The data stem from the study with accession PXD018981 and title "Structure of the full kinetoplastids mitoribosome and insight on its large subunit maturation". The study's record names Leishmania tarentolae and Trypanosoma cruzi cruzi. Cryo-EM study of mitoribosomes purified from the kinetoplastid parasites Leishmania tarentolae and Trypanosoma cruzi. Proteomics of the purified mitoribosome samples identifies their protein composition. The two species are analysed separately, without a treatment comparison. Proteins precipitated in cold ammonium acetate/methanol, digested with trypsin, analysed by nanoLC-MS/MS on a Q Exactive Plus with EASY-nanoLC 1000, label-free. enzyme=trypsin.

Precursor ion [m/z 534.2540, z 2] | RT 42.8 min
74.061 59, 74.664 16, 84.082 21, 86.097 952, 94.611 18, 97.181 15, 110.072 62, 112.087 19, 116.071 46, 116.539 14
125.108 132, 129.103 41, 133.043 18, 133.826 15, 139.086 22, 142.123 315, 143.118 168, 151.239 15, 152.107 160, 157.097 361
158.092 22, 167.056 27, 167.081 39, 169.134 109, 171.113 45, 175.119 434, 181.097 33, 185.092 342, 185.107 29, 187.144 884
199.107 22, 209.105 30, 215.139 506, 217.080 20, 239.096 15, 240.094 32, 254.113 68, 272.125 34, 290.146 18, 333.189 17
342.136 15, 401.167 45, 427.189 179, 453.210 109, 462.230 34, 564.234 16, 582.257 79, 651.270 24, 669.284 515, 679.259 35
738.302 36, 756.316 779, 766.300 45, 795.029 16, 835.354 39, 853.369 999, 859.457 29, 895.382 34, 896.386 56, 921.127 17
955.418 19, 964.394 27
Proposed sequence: LTPSSEYDR 99%
PTMs: none | Calculated monoisotopic mass: 1066.4931 Da | Error: +0.3 ppm | Explained intensity: 80% | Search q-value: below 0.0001 | Protein: Large ribosomal subunit protein uL4m (LtaPh_1112600, A0A640KBE3) | Order not fixed by the main ion series: L1-T2
Marked peaks: 175.119 [y1+]; 290.146 [y2+]; 453.210 [y3+]; 582.257 [y4+]; 669.284 [y5+]; 756.316 [y6+]; 853.369 [y7+]; 427.189 [y7++]; 215.139 [b2+]; 158.092 [y1-NH3+]; 651.270 [y5-H2O+]; 738.302 [y6-H2O+]; 835.354 [y7-H2O+]; 187.144 [a2+]; 157.097 [internal-PS-CO]; 167.081 [internal-PS-H2O]; 171.113 [internal-TP-CO]; 181.097 [internal-TP-H2O]; 185.092 [internal-PS]; 199.107 [internal-TP]; 217.080 [internal-SE]; 254.113 [internal-PSS-H2O]; 272.125 [internal-PSS]; 401.167 [internal-PSSE]; 564.234 [internal-PSSEY]; 679.259 [internal-PSSEYD]; 74.061 [Imm-T]; 86.097 [Imm-L/I]; 112.087 [Imm-R-NH3]